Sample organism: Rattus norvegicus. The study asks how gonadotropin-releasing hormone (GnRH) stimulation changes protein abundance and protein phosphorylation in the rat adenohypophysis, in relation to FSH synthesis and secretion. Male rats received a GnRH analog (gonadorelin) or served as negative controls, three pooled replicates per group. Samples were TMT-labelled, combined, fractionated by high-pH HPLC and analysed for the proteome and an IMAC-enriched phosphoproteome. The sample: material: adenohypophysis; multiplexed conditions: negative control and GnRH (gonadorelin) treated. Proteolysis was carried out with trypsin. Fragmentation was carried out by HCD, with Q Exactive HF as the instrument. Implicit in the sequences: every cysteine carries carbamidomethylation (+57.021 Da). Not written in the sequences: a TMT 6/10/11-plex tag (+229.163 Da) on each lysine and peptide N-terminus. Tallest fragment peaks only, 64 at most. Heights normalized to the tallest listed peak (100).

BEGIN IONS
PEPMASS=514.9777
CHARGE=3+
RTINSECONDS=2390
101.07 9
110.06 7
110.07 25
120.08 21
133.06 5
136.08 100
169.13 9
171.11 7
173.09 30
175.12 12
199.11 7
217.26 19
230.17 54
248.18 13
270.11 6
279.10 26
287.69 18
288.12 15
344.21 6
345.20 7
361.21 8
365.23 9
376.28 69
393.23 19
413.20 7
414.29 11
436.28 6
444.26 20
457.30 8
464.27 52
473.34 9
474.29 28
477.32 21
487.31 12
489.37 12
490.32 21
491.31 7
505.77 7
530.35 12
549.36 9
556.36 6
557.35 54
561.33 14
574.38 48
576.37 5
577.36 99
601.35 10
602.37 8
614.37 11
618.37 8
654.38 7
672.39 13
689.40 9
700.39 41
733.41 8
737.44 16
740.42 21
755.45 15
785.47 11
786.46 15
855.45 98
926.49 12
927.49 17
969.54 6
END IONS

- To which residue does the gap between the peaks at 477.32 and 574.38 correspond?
  The difference is 97.06, which corresponds to proline (P), residue mass 97.05.

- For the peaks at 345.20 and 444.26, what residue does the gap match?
  The observed gap, 99.06, agrees with the residue mass of valine (V), 99.07.

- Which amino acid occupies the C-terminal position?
  K, that is, lysine.

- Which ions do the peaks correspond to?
  376.28 y1+, 477.32 y2+, 574.38 y3+, 287.69 y3++, 689.40 y4+, 345.20 b1+, 444.26 b2+, 557.35 b3+, 755.45 b5+, 969.54 b7+, 737.44 b5-H2O+, 413.20 internal PTVD, 230.17 tag ion

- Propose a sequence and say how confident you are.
  DVLPTVDPTK
Confidence: very high, 99%

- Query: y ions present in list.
  y1, y2, y3 and y4.

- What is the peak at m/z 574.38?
  m/z: 574.38 | Ion: y3+ | Description: the last 3 residues (PTK), charge 1+

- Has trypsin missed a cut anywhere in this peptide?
  The peptide contains none.

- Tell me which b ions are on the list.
  b1, b2, b3, b5 and b7.